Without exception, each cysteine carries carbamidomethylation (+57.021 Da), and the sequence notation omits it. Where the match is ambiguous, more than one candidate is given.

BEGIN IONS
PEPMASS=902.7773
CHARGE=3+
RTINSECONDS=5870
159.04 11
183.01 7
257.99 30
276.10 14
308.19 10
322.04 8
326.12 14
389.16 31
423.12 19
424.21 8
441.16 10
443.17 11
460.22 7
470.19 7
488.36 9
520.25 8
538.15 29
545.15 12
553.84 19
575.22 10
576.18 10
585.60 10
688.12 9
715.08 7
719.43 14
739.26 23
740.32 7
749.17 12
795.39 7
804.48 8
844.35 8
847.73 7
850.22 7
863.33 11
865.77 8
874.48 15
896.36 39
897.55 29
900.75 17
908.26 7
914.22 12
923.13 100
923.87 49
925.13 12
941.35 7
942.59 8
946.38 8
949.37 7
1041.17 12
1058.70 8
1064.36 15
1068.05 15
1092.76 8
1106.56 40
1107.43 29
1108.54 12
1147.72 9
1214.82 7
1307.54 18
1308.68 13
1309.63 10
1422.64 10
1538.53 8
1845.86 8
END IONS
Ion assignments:
* 159.04 = Imm-W
* 257.99 = b3-H2O
* 276.10 = y2 or b3
* 389.16 = y3 or b4
* 460.22 = a5
* 470.19 = b5-H2O
* 553.84 = y9^2+
* 575.22 = y4 or b6
* 795.39 = y6
* 844.35 = b8-H2O
* 874.48 = y16^2+
* 896.36 = y7
* 923.13 = y17^2+
* 941.35 = b9-H2O
* 1106.56 = y9
* 1107.43 = y9 M+1
* 1307.54 = y12
* 1308.68 = y12 M+1
* 1422.64 = y13
Top hit: GSMLVSWTPPLDN[Deamidated]GGSPITGYWLEK (likely, 80%); alternatively other (unlikely, 20%)

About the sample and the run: The sample was prepared from Homo sapiens. Experimental condition: material: skeletal muscle biopsy; clinical group: healthy (no neuromuscular disorder); extract: whole tissue protein lysate, tryptic digest. enzyme=trypsin. Fragment spectra were generated by HCD and measured on Orbitrap Fusion Lumos. Fragment m/z values are accurate only to about 0.5.